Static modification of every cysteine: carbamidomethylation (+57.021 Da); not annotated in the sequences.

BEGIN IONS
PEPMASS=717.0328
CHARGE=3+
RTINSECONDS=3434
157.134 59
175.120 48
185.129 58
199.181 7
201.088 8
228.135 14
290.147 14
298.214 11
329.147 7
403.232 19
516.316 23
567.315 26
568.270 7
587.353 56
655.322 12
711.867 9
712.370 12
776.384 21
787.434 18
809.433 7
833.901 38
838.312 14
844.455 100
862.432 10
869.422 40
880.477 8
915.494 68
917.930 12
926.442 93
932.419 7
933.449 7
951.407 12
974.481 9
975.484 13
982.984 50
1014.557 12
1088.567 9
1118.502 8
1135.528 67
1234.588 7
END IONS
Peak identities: 175.12 -> y(1), 290.15 -> y(2), 403.23 -> y(3), 516.32 -> y(4), 587.35 -> y(5), 787.43 -> y(7), 844.46 -> y(8), 915.49 -> y(9), 1014.56 -> y(10), 655.32 -> y(13)^2+, 711.87 -> y(14)^2+, 776.38 -> y(15)^2+, 833.90 -> y(16)^2+, 869.42 -> y(17)^2+, 926.44 -> y(18)^2+, 982.98 -> y(19)^2+, 185.13 -> b(2), 298.21 -> b(3), 1135.53 -> b(11), 1234.59 -> b(12), 917.93 -> y(18)-NH3^2+, 1118.50 -> b(11)-NH3, 157.13 -> a(2), 201.09 -> int AE, 228.14 -> int IN, 329.15 -> int AGAE, 712.37 -> y(14)^2+ M+1
Possible sequences:
1. ALINADELASDVAGAEALLDR + a sodium ion in place of a proton (+21.982 Da) (site open) - strong
Protein: Spectrin alpha chain, non-erythrocytic 1 (SPTAN1, Q13813); Residues: 382-402; Taxon: Homo sapiens

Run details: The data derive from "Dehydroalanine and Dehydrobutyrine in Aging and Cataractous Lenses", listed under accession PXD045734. Sample source (organism): Homo sapiens. Sample conditions: material: lens fiber cells; extract: urea-insoluble fraction; lens region: inner nucleus. Digested with trypsin. Instrument = Q Exactive; fragmentation = HCD.